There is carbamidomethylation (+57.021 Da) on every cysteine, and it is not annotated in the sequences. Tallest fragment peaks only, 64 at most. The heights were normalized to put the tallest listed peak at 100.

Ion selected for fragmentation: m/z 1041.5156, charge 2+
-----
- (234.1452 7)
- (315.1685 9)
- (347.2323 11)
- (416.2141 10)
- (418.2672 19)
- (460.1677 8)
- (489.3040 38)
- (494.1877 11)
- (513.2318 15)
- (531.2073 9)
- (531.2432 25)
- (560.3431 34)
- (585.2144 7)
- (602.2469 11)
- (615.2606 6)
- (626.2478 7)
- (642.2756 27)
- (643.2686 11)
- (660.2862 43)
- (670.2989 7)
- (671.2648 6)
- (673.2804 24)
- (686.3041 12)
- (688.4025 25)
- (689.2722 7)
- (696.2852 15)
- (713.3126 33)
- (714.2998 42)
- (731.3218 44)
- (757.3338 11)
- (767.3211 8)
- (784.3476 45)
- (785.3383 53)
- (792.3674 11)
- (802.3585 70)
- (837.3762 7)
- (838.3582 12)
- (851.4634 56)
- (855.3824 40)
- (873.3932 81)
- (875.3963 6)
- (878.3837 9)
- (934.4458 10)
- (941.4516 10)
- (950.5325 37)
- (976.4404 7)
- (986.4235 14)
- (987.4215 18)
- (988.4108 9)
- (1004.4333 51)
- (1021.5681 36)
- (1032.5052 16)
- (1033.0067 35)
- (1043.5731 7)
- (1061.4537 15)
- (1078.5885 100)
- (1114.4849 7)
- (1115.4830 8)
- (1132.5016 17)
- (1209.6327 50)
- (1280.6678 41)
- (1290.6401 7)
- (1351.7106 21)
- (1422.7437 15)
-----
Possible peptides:
- SLNTDEAAAMGAVYQAAALSK - 0.65
- SLNTDEAAAMGAVYQAAAISK - 0.35
Observed mass: 2081.017 Da
Peak annotations under the best match: 234.1452 [y2], 315.1685 [b3], 347.2323 [y3], 416.2141 [b4], 418.2672 [y4], 460.1677 [int. NTDE], 489.3040 [y5], 513.2318 [b5-H2O], 531.2432 [b5], 560.3431 [y6], 642.2756 [b6-H2O], 660.2862 [b6], 688.4025 [y7], 713.3126 [b7-H2O], 714.2998 [b7-NH3], 731.3218 [b7], 784.3476 [b8-H2O], 785.3383 [b8-NH3], 802.3585 [b8], 851.4634 [y8], 855.3824 [b9-H2O], 873.3932 [b9], 941.4516 [y19²⁺], 950.5325 [y9], 976.4404 [a10], 986.4235 [b10-H2O], 987.4215 [b10-NH3], 1004.4333 [b10], 1021.5681 [y10], 1032.5052 [p-H2O²⁺], 1033.0067 [p-NH3²⁺], 1061.4537 [b11], 1078.5885 [y11], 1114.4849 [b12-H2O], 1115.4830 [b12-NH3], 1132.5016 [b12], 1209.6327 [y12], 1280.6678 [y13], 1351.7106 [y14], 1422.7437 [y15]

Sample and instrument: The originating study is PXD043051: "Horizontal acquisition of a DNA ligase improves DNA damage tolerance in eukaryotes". This sample is of Adineta vaga origin. Conditions of this sample: material: whole animal soluble protein extract. Digestion of the proteins employed trypsin. Measurements were performed with timsTOF Pro as the instrument.